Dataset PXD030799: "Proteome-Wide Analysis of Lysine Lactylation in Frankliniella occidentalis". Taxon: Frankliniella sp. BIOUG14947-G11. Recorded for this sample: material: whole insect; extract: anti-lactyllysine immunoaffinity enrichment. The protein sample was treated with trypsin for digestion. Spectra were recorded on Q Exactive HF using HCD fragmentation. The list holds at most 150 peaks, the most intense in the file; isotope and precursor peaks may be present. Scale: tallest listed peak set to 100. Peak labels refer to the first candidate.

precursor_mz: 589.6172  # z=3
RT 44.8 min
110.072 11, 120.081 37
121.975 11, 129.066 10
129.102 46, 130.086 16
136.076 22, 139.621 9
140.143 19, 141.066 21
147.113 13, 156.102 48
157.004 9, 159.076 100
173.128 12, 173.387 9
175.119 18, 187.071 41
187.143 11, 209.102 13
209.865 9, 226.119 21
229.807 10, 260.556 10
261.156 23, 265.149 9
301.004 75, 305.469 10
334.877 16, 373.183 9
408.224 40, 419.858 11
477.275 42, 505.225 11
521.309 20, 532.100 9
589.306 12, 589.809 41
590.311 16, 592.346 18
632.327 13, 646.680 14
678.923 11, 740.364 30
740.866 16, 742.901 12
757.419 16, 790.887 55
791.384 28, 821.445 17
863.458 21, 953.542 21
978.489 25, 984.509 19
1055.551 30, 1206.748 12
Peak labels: {"147.113": "y1 +K", "261.156": "y2 +N", "408.224": "y3 +F", "521.309": "y4 +I", "592.346": "y5 +A", "821.445": "y7 +TQ", "984.509": "y8 +Y", "1055.551": "y9 +A", "632.327": "y11++ +AH", "740.364": "y13++ +TD", "790.887": "y14++ +T", "187.071": "b2 +DA", "129.102": "y1-H2O", "130.086": "y1-NH3", "159.076": "a2", "209.102": "AH internal", "110.072": "Imm-H", "120.081": "Imm-F", "136.076": "Imm-Y", "740.866": "y13++ 13C", "791.384": "y14++ 13C"}
Top candidate: DATTDAHAYTQAIFNK [0.99]
Chemical formula: C77H115N21O27 | Error: +1.5 ppm | Bonds covered: 11 of 15 | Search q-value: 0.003 | Protein: Basic juvenile hormone-suppressible protein 2-like (LOC113216224, A0A9C6U9M6) | Residues: 161-176 | Peptide ends: one end was not made by the enzyme